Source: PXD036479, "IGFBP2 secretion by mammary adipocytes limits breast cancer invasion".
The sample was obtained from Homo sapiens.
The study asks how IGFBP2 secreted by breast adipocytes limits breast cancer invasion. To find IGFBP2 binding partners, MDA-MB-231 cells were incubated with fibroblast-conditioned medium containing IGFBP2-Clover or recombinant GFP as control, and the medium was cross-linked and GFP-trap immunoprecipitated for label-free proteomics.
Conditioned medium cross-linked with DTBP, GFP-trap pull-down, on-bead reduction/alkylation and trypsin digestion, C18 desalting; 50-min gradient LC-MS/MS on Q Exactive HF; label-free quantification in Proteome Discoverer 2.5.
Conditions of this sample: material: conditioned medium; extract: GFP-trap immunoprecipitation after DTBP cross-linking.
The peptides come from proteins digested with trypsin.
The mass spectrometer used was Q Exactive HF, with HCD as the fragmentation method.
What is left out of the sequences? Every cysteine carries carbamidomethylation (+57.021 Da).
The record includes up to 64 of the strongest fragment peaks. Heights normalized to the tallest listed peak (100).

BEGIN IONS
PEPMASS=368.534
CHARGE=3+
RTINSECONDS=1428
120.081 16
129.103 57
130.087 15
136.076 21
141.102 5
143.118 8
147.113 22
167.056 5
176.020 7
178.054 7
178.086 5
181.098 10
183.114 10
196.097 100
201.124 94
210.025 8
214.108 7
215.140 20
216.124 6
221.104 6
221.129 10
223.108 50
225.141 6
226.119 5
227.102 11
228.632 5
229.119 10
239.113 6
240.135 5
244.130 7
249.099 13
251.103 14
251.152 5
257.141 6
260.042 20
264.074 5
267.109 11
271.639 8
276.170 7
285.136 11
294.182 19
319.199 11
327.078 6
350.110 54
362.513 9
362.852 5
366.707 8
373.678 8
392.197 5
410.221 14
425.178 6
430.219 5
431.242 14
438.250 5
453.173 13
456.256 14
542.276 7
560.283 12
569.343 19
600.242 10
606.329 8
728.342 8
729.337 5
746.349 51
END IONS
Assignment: NGLSYLHTAK [99%]
Modifications: none
Formula: C49H78N14O15
Calculated mass: 1102.5771 Da
Bond coverage: 6 of 9
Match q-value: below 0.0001
Organism: Homo sapiens
Measured neutral mass: 1102.580 Da
Order not fixed by the main ion series: N1-L3, T8-A9
Labelled peaks: 129.103 is y1-H2O; 130.087 is y1-NH3; 136.076 is Y immonium; 147.113 is y1; 201.124 is y2-NH3; 228.632 is y4++; 276.170 is y5-H2O++; 319.199 is y3; 366.707 is y6++; 410.221 is y7++; 438.250 is y4-H2O; 456.256 is y4; 569.343 is y5